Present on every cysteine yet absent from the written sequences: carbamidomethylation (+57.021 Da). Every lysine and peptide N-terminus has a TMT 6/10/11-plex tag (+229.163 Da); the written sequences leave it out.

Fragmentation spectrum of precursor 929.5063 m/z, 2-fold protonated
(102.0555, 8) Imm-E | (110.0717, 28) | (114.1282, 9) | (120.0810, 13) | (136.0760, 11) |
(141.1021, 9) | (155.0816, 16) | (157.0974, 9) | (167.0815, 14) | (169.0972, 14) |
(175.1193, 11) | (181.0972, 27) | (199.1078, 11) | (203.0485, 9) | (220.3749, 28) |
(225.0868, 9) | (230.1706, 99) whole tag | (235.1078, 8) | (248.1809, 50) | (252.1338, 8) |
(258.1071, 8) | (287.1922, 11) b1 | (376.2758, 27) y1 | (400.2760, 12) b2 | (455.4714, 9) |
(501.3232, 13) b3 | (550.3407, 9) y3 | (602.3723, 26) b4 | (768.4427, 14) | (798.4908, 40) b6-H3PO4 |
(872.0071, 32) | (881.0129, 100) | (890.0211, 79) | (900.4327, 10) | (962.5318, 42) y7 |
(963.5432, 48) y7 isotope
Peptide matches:
1. GLTTLT[Phospho]PVSESSK	0.98
Calculated monoisotopic mass: 1856.9902 Da
Error: +4.2 ppm
Share of listed intensity explained: 38%
Observed mass: 1856.998 Da

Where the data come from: Source organism: Mus musculus. Protease for the digest: trypsin. The fragmentation method was HCD.